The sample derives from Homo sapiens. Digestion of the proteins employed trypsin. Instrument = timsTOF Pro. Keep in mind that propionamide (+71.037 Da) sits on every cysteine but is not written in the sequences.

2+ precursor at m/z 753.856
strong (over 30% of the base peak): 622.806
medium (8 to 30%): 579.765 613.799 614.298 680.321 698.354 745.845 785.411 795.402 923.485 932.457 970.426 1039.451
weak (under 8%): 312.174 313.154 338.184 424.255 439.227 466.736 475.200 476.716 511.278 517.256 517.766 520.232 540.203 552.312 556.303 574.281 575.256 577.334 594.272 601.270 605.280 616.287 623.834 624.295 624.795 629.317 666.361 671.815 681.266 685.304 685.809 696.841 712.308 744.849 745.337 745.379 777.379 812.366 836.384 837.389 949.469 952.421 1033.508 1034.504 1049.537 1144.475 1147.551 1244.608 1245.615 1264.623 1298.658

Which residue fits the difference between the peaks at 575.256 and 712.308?
Observed difference: 137.052. Matching residue: histidine (H). Residue mass: 137.059.

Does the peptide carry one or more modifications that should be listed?
Negative.

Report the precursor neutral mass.
Applying (m/z − 1.00728) × 2 yields 1505.697 Da.

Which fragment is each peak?
- y2 +YR, 338.18
- y3 +T, 439.23
- y4 +L, 552.31
- y5 +N, 666.36
- y6 +E, 795.40
- y7 +H, 932.46
- y7(2+), 466.74
- y8 +T, 1033.51
- y8(2+), 517.26
- y9 +N, 1147.55
- y9(2+), 574.28
- y10 +P, 1244.61
- y10(2+), 622.81
- y11(2+) +D, 680.32
- b5, 575.26
- b6 +H, 712.31
- y10-18(2+), 613.80
- y10-17(2+), 614.30
- y11-17(2+), 671.82
- p-18(2+), 744.85
- p-17(2+), 745.34
- int(PNT), 313.15
- p-17(2+) iso1, 745.85
- y8 iso1, 1034.50
- y10 iso1, 1245.62

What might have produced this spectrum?
FDPNTHENLTYR
Assignment confidence: high, 99%

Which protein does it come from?
Plectin (PLEC, Q15149), residues 3650 to 3661.

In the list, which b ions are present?
b5 and b6.